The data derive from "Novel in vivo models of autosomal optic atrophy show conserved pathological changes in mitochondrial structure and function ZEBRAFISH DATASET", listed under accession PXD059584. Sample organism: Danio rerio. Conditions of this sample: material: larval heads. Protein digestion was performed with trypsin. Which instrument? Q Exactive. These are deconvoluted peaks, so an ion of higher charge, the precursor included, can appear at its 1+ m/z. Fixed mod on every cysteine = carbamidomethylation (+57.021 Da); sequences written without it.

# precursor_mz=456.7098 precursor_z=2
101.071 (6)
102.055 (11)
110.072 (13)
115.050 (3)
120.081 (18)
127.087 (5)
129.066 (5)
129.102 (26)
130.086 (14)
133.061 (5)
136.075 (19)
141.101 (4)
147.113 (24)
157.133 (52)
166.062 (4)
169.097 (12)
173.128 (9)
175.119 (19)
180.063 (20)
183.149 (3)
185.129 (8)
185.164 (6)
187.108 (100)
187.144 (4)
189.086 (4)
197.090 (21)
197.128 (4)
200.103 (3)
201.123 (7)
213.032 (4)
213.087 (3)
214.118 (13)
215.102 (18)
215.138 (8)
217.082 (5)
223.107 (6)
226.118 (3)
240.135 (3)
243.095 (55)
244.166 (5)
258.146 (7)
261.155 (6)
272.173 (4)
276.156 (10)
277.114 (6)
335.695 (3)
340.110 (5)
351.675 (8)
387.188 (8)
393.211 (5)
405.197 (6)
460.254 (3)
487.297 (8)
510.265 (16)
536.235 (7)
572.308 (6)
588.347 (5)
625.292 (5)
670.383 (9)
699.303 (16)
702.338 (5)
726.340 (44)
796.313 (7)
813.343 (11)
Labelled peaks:
147.113 y1
276.156 y2
405.197 y3
536.235 y4
699.303 y5
813.343 y6
214.118 b2
129.102 y1-H2O
130.086 y1-NH3
258.146 y2-H2O
387.188 y3-H2O
796.313 y6-NH3
197.090 b2-NH3
102.055 imm E
136.075 imm Y
Likeliest peptide: VNYMEEK [high]
Modifications: none | Monoisotopic mass: 911.4059 Da | Bond coverage: 6 of 6 | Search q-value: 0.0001 | Protein match: Troponin I type 2B (skeletal, fast), Tandem duplicate 2 (tnni2b.2, Q6DHP2) | Residues: 38-44 | Species: Danio rerio | Measured neutral mass: 911.405 Da | Residues the ladder does not order: none